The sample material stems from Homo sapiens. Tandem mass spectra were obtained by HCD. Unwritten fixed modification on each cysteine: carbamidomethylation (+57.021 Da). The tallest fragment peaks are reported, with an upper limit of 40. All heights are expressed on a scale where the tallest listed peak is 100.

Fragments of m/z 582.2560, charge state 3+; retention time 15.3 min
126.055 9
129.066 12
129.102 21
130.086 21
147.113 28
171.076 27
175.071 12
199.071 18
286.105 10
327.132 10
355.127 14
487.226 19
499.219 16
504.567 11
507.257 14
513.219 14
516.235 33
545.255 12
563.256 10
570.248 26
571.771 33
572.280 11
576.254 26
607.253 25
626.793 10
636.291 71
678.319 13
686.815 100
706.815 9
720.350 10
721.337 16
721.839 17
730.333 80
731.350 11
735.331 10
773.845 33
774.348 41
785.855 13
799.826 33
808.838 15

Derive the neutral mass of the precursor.
1743.746 Da, calculated as (m/z − 1.00728) × 3.

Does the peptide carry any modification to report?
Reportable modification: yes; cyclisation to pyroglutamate on the N-terminus.

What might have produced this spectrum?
{"[Gln->pyro-Glu]-QSSSTEERHLNCGEK": "99%"}

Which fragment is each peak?
y11^2: 686.815
y12^2: 730.333
y10^2: 636.291
y13^2 13C: 774.348
b14^2: 799.826
y9^2: 571.771
y13^2: 773.845
y13^3: 516.235
y1: 147.113
a2: 171.076
p-H2O^3: 576.254
y5: 607.253
y1-NH3: 130.086
y1-H2O: 129.102
y12^3: 487.226
b2: 199.071
y12-H2O^2 13C: 721.839
y12-H2O^2: 721.337
y14-NH3^2: 808.838
y8^2: 507.257
b4-H2O: 355.127
b9^2: 513.219
int. SS: 175.071
b3: 286.105
y9-NH3^2: 563.256